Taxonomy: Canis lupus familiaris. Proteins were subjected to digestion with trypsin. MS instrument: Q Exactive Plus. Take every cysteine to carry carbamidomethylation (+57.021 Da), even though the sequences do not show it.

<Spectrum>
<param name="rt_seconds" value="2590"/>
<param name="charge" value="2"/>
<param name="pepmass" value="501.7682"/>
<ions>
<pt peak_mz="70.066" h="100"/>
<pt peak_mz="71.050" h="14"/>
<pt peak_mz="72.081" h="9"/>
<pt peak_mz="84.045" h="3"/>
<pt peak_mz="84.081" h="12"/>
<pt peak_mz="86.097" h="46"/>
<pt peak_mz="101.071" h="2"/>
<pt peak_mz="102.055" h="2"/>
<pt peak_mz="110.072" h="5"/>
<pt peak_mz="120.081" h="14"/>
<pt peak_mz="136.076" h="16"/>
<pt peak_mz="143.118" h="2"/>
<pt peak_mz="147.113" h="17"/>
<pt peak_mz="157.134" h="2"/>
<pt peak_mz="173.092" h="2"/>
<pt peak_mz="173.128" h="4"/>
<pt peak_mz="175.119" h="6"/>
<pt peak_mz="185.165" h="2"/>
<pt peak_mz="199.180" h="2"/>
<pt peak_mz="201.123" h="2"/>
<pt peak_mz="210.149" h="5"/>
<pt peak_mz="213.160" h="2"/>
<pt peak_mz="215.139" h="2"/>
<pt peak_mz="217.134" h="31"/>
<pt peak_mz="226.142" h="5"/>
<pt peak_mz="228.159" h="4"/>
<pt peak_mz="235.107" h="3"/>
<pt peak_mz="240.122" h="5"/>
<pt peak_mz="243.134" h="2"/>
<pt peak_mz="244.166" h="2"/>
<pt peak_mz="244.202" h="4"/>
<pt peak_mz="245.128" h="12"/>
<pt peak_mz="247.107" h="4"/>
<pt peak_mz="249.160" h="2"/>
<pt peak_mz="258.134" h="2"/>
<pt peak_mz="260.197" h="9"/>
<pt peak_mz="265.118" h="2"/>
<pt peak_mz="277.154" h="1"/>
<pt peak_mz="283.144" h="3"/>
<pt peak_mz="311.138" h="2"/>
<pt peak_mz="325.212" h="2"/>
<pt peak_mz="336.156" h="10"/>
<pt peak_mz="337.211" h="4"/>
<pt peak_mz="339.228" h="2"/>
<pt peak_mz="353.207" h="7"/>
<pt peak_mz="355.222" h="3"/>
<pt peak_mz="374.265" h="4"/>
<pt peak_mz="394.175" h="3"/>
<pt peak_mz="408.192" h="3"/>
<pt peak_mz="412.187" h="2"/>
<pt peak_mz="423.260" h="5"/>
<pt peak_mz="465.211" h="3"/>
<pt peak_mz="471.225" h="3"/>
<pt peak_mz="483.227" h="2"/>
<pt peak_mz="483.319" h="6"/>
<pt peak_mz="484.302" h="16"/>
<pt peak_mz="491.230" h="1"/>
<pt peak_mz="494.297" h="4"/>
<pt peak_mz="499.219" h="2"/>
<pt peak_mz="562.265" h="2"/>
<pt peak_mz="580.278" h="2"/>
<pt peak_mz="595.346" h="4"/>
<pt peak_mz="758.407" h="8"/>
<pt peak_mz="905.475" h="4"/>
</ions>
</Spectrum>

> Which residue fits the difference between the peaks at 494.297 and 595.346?
A residue mass of 101.048, that of threonine (T), matches the observed gap of 101.049.

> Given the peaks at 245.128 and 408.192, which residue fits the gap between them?
Between the peaks lies a gap of 163.064, matching tyrosine (Y), for which the residue mass is 163.063.

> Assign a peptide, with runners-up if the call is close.
1) PFYTAYLK | 99%

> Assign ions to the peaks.
147.113 is y1, 260.197 is y2, 423.260 is y3, 494.297 is y4, 595.346 is y5, 758.407 is y6, 905.475 is y7, 245.128 is b2, 408.192 is b3, 580.278 is b5, 491.230 is b4-H2O, 562.265 is b5-H2O, 217.134 is a2, 173.092 is TA internal, 235.107 is AY internal, 247.107 is YT-H2O internal, 249.160 is YL-CO internal, 265.118 is YT internal, 277.154 is YL internal, 283.144 is FY-CO internal, 311.138 is FY internal, 336.156 is YTA internal, 394.175 is FYT-H2O internal, 412.187 is FYT internal, 483.227 is FYTA internal, 499.219 is YTAY internal, 70.066 is Imm-P, 84.081 is Imm-K-NH3, 86.097 is Imm-L/I, 120.081 is Imm-F, 136.076 is Imm-Y

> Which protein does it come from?
Sulfhydryl oxidase (QSOX1, A0A8C0PUZ8), residues 255 to 262.

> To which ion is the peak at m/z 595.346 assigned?
Ion y5 is the peak at m/z 595.346: the last 5 residues (TAYLK), charge 1+.